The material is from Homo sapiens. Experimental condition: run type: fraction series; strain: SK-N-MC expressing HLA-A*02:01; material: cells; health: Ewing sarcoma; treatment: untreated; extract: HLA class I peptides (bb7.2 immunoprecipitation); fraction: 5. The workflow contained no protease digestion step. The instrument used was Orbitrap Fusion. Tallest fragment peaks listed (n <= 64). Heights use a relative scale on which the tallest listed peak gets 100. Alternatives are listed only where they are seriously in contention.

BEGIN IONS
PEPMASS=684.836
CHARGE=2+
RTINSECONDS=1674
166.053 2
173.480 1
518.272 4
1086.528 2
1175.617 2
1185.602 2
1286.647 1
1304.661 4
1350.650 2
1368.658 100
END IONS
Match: RVFDKEGNGTVM(+15.99) (0.60)
Measured neutral mass: 1367.657 Da
Assigned peaks: precursor (1368.658), b4 (518.272), b11-H2O (1185.602), b10-H2O (1086.528), y1 (166.053)